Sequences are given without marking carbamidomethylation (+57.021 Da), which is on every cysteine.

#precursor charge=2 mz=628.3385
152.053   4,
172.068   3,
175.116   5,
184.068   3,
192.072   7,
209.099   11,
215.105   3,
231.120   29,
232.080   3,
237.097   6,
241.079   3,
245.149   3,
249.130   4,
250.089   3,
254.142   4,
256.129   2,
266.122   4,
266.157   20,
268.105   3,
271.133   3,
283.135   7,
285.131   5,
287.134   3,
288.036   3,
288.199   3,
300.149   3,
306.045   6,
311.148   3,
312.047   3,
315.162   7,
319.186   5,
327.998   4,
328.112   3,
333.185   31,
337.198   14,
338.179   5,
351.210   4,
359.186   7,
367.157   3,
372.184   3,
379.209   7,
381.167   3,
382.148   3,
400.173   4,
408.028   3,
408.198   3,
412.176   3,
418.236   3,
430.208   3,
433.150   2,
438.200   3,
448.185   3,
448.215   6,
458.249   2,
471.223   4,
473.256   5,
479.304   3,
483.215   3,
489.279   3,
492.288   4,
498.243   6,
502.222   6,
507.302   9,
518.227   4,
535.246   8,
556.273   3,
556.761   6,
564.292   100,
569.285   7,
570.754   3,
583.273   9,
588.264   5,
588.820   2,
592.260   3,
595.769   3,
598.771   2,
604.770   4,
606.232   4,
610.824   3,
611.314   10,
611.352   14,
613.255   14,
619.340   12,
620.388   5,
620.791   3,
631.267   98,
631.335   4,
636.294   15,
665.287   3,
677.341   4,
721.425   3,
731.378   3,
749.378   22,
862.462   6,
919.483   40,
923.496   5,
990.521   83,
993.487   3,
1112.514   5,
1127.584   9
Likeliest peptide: KHAGLLTSDTGR
Confidence: 0.99
Molecular formula: C52H90N18O18; Error: -4.5 ppm; Bond coverage: 10 of 11; Protein: Internal virion protein (gp36, A9J7C3); Residues: 572-583; Organism: Pseudomonas phage; Order not fixed by the main ion series: T10-G11
Peak annotations:
mz,ion
175.116,y1
266.122,int. HAG
319.186,b3-H2O
333.185,y3
337.198,b3
379.209,int. HAGL
430.208,y4-H2O
448.215,y4
479.304,a5
507.302,b5
535.246,y5
564.292,y11²⁺
619.340,precursor-H2O²⁺
620.388,b6
636.294,y6
749.378,y7
862.462,y8
919.483,y9
923.496,b9
990.521,y10
1127.584,y11

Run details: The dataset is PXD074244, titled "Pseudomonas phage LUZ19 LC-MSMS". Origin (species): Pseudomonas phage LUZ19. Proteomic characterisation of purified virions of the lytic Pseudomonas aeruginosa phage LUZ19, done alongside cryo-electron microscopy of the virion structure and cryo-electron tomography of its attachment to host cells. A single sample was analysed to identify the virion proteins. The sample was digested using trypsin. Source instrument: impact II.